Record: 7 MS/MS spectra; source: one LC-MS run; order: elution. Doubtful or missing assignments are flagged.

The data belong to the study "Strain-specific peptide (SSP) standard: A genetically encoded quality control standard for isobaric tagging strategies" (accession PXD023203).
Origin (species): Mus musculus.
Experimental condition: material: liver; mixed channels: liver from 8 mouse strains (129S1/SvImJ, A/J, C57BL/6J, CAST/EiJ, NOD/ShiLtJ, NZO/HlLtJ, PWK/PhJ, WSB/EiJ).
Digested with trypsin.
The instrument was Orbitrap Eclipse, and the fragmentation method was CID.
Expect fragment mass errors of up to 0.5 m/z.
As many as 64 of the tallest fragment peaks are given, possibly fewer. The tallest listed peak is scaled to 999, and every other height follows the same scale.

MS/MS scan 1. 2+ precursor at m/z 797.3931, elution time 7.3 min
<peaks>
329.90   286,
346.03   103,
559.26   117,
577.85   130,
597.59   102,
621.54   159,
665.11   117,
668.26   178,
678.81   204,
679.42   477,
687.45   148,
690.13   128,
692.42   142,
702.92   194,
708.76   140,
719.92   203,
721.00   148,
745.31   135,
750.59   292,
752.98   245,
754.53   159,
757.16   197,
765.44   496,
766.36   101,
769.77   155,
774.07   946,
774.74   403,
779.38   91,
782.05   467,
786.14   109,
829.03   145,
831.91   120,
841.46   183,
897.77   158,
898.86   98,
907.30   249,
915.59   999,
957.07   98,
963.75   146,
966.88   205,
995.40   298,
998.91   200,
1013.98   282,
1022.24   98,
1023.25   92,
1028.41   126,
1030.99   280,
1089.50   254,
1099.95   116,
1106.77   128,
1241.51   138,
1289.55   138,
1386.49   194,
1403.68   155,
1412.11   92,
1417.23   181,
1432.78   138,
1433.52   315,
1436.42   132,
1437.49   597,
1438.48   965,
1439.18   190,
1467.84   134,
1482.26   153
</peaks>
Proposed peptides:
- (+304.21)-S(+27.99)GSDEVQAGQQR (confidence 0.45)
- (+304.21)-SGS(+27.99)DEVQAGQQR (confidence 0.45)
The site of the modification is ambiguous.
Marked peaks (best match):
- 915.59: y8
- 679.42: b4
- 1089.50: b8-NH3
- 687.45: y6
- 1106.77: b8
- 559.26: y5

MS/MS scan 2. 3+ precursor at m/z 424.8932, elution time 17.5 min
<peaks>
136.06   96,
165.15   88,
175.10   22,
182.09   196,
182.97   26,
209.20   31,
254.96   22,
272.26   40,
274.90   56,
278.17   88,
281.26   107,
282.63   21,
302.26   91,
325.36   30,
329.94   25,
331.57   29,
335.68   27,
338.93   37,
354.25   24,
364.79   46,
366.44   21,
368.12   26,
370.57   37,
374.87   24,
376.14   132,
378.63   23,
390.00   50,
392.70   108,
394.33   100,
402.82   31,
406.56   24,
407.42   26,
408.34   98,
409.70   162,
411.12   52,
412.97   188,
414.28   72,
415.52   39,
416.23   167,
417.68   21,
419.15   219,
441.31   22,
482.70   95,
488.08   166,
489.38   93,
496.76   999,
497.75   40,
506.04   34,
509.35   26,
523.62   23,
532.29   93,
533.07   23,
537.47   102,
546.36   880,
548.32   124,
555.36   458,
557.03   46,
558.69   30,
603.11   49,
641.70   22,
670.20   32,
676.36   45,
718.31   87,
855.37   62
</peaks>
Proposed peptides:
- (+304.21)-ALNDHHVY (confidence 0.99)
Bonds covered: 7 of 7
Marked peaks:
- 496.76: b6^2
- 546.36: b7^2
- 555.36: y4
- 182.09: y1
- 376.14: b1
- 392.70: y6^2
- 281.26: y2
- 537.47: b7-H2O^2
- 136.06: Imm-Y
- 489.38: b2
- 302.26: b3^2
- 278.17: y4^2
- 718.31: b4
- 855.37: b5
- 670.20: y5
- 335.68: y5^2

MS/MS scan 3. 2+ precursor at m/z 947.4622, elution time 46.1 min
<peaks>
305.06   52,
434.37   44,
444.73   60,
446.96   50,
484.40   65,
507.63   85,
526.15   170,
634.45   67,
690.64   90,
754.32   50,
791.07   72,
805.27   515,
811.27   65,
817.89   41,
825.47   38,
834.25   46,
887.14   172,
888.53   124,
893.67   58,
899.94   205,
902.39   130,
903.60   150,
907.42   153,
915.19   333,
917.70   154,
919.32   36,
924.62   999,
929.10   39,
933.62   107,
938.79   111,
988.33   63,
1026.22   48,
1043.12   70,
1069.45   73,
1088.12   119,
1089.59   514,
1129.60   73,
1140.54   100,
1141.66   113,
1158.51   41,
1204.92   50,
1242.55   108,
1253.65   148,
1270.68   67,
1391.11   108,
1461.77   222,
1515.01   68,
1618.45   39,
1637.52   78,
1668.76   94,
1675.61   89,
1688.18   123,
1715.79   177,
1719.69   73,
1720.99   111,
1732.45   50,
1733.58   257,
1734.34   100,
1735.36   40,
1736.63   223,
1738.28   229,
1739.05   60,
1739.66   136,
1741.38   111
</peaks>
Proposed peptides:
- (+304.21)-QEQDTYALS(+27.99)SYTR (confidence 0.75)
- (+304.21)-QEQDTYALSS(+27.99)YTR (confidence 0.10)
The site of the modification is ambiguous.
Marked peaks (best match):
- 805.27: b4
- 1089.59: y9
- 1461.77: y12
- 526.15: y4
- 1253.65: b8
- 888.53: b5-H2O
- 938.79: precursor-H2O^2
- 1140.54: b7
- 690.64: b3
- 1719.69: b12
- 1069.45: b6
- 988.33: y8
- 754.32: y6
- 825.47: y7

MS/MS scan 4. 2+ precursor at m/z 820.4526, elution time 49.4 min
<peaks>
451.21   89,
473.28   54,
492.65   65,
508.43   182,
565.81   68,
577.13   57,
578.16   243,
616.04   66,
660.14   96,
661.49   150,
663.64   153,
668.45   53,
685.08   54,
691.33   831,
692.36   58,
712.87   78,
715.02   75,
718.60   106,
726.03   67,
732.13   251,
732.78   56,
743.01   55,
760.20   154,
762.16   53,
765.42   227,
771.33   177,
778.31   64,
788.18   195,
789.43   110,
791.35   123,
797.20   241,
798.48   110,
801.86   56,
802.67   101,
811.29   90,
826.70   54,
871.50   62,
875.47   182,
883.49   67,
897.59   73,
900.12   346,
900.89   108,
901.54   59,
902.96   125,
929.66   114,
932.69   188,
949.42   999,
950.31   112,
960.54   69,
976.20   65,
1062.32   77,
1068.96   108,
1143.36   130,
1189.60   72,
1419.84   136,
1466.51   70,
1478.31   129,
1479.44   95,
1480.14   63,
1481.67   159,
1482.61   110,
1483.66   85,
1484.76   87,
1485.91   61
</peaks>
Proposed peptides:
- (+304.21)-S(+27.99)SAIPSPC(+57.02)GK(+304.21) (confidence 0.45)
- (+304.21)-SS(+27.99)AIPSPC(+57.02)GK(+304.21) (confidence 0.45)
The site of the modification is ambiguous.
Marked peaks (best match):
- 949.42: y6
- 691.33: b4
- 578.16: b3
- 765.42: y4
- 875.47: b6
- 508.43: y2
- 950.31: y6+i
- 811.29: precursor-H2O^2
- 451.21: y1
- 1189.60: b9
- 692.36: b4+i
- 668.45: y3

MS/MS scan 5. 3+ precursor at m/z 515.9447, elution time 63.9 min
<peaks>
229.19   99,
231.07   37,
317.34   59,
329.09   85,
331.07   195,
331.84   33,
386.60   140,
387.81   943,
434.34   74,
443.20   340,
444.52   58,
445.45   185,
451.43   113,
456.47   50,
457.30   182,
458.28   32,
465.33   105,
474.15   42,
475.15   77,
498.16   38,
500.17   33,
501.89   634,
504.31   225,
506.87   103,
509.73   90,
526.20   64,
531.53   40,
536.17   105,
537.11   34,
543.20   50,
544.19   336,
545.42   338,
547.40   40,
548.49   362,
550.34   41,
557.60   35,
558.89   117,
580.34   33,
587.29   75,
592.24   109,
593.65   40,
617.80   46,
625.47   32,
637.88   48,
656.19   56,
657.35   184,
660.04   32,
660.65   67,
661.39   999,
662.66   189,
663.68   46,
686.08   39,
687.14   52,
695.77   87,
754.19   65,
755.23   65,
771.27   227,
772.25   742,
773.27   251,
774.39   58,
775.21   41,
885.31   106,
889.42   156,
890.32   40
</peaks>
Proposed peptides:
- (+304.21)-ENIIDLSNAN(-17.03)R (confidence 0.45)
- (+304.21)-ENIIDLSN(-17.03)ANR (confidence 0.25)
The site of the modification is ambiguous.
Marked peaks (best match):
- 661.39: b3
- 387.81: b4^2
- 772.25: y7
- 501.89: b6^2
- 548.49: b2 or y10-NH3^2
- 443.20: y8^2
- 545.42: b7^2
- 544.19: y5
- 773.27: y7+i
- 445.45: b5^2
- 657.35: y6
- 457.30: y4
- 889.42: b5
- 386.60: y7^2
- 885.31: y8
- 229.19: y4^2
- 329.09: y6^2
- 637.88: b9^2
- 890.32: b5+i
- 458.28: y4+i

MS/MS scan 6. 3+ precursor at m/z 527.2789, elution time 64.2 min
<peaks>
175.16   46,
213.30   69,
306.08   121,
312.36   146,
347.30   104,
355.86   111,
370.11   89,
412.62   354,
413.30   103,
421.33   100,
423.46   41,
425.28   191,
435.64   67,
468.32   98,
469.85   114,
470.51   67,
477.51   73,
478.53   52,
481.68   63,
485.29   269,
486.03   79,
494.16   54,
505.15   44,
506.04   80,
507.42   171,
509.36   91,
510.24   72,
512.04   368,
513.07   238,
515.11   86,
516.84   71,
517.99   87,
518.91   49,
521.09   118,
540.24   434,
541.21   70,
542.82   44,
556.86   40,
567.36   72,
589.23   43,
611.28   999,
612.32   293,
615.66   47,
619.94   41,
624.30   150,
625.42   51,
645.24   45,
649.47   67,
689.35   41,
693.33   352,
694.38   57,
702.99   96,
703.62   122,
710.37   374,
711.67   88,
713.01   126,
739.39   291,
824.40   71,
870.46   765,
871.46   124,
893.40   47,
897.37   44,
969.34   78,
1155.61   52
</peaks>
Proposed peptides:
- (+304.21)-YVGS(+27.99)MVADIHR (confidence 0.90)
Bonds covered: 9 of 10
Marked peaks:
- 611.28: y5
- 870.46: b5
- 540.24: y4
- 710.37: y6
- 512.04: b7-H2O^2
- 693.33: y6-NH3
- 612.32: y5+i
- 739.39: b4
- 485.29: b6^2
- 425.28: y3
- 507.42: y9^2
- 624.30: b3
- 871.46: b5+i
- 703.62: b10^2
- 306.08: y5^2
- 521.09: b7^2
- 469.85: y8-H2O^2
- 355.86: y6^2
- 421.33: y7^2
- 468.32: b1
- 567.36: b2
- 824.40: y7-NH3
- 541.21: y4+i
- 213.30: y3^2
- 435.64: b5^2
- 1155.61: b8
- 625.42: b3+i
- 175.16: y1
- 556.86: y10^2

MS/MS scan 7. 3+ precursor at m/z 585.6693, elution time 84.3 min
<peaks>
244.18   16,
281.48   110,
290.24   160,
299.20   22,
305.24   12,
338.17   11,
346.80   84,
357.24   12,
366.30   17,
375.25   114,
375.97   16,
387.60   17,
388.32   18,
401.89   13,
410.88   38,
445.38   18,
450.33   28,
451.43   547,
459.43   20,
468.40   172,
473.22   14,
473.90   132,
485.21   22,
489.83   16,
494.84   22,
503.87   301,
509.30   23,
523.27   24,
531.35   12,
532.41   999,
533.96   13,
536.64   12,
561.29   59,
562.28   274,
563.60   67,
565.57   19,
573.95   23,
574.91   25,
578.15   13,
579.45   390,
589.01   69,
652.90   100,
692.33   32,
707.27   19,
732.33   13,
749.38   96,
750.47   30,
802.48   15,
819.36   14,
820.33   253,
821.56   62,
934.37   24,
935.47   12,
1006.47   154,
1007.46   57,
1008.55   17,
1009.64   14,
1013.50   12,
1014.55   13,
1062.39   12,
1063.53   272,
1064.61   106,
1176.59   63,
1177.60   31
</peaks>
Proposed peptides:
- (+304.21)-SADT(+27.99)LWGIQK(+304.21) (confidence 0.55)
- (+304.21)-S(+27.99)ADTLWGIQK(+304.21) (confidence 0.35)
The site of the modification is ambiguous.
Marked peaks (best match):
- 532.41: b7^2
- 451.43: y1
- 579.45: y2
- 503.87: b6^2
- 562.28: y2-NH3
- 1063.53: b7
- 820.33: b5
- 468.40: y5^2
- 290.24: y2^2
- 1006.47: b6
- 375.25: y4^2
- 1064.61: b7+i
- 652.90: b9^2
- 749.38: y4
- 346.80: y3^2
- 589.01: b8^2
- 1176.59: b8
- 1007.46: b6+i
- 410.88: b5^2
- 692.33: y3
- 750.47: y4+i
- 523.27: b7-H2O^2
- 494.84: b6-H2O^2